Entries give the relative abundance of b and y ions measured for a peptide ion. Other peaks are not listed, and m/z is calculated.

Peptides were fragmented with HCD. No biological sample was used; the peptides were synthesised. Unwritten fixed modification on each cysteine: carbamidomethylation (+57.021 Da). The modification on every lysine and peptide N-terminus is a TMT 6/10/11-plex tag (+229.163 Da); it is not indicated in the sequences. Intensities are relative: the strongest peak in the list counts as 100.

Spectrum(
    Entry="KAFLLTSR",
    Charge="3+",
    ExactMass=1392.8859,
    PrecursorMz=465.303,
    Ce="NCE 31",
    x=np.array([175.12, 262.15, 294.22, 329.74, 363.20, 403.27, 459.81, 476.28, 516.35, 566.88, 589.37, 610.39, 736.44, 805.53, 807.47, 918.62, 1031.70]),
    rel_int=np.array([73, 7, 39, 34, 11, 72, 94, 25, 100, 80, 33, 47, 22, 3, 31, 4, 2]),
    annotation=["y1", "y2", "b1++", "b2++", "y3", "b3++", "b4++", "y4", "b5++", "b6++", "y5", "b7++", "y6", "b3", "y7", "b4", "b5"]
)

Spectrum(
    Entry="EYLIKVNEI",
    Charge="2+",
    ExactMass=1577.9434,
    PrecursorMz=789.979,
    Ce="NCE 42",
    x=np.array([359.21, 522.28, 553.35, 602.89, 635.36, 659.91, 724.43, 748.44, 831.51, 944.60, 1057.68, 1220.75]),
    rel_int=np.array([76, 83, 37, 9, 100, 16, 4, 50, 20, 10, 4, 4]),
    annotation=["b1", "b2", "b5++", "b6++", "b3", "b7++", "b8++", "b4", "y5", "y6", "y7", "y8"]
)

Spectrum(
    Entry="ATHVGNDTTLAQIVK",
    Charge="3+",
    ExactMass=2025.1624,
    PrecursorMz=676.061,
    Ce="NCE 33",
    x=np.array([238.18, 270.16, 301.21, 319.69, 348.21, 376.28, 402.26, 405.23, 462.74, 475.34, 513.26, 539.31, 563.79, 588.43, 620.33, 638.38, 655.85, 695.40, 716.49, 719.88, 787.52, 900.61, 924.47, 1001.66, 1102.70, 1126.57, 1239.65, 1310.69]),
    rel_int=np.array([4, 7, 2, 3, 6, 51, 4, 10, 48, 100, 24, 24, 35, 52, 27, 15, 35, 4, 42, 20, 51, 13, 7, 5, 3, 3, 3, 6]),
    annotation=["y2++", "b3++", "b1", "b4++", "b5++", "y1", "b2", "b6++", "b7++", "y2", "b8++", "b3", "b9++", "y3", "b10++", "b4", "b11++", "b5", "y4", "b12++", "y5", "y6", "b7", "y7", "y8", "b9", "b10", "b11"]
)

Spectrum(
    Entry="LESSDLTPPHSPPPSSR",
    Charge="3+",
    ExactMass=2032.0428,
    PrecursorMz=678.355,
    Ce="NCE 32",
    x=np.array([175.12, 272.15, 320.67, 343.25, 432.72, 446.24, 472.30, 481.25, 529.77, 543.29, 559.33, 580.30, 636.84, 640.34, 646.36, 653.85, 697.36, 727.37, 745.89, 761.39, 864.43, 874.47, 929.97, 961.48, 975.52, 1058.54]),
    rel_int=np.array([4, 1, 4, 3, 14, 2, 3, 10, 100, 7, 3, 3, 1, 60, 4, 10, 12, 30, 1, 42, 14, 27, 1, 26, 59, 14]),
    annotation=["y1", "y5++", "y6++", "b1", "y8++", "y4", "b2", "y9++", "y10++", "y5", "b3", "y11++", "y12++", "y6", "b4", "b10++", "b11++", "y7", "b12++", "b5", "y8", "b6", "b16++", "y9", "b7", "y10"]
)